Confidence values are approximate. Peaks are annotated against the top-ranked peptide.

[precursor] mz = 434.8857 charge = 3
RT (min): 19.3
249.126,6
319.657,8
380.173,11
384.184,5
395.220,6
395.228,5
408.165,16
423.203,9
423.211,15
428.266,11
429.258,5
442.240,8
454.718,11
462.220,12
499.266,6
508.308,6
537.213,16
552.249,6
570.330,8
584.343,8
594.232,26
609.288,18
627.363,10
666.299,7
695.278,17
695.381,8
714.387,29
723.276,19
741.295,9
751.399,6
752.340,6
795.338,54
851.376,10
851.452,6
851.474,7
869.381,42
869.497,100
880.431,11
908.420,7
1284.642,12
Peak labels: 395.228 -> y3, 508.308 -> y4, 751.399 -> y6, 880.431 -> y7, 423.211 -> b3, 552.249 -> b4, 666.299 -> b5, 795.338 -> b6, 908.420 -> b7, 454.718 -> b7^2+, 395.220 -> a3
First choice: ERHENEIFTK
ID confidence: near certain, 99%
Modified residues: none
Molecular formula: C56H87N17O19
Precursor mass error: -0.9 ppm
Backbone bonds with an ion: 5 of 9
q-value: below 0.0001
Protein's organism: Chryseobacterium nematophagum
Precursor neutral mass: 1301.635 Da

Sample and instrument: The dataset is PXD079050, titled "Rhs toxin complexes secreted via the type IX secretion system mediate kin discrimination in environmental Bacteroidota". The sample derives from Chryseobacterium nematophagum. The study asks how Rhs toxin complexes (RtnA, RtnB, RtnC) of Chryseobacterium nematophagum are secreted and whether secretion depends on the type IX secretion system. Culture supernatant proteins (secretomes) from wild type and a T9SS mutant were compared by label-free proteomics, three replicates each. The sample: material: culture supernatant (secreted proteins); time: overnight culture; extract: TCA precipitation. Cleaved with trypsin. Data were collected on timsTOF HT.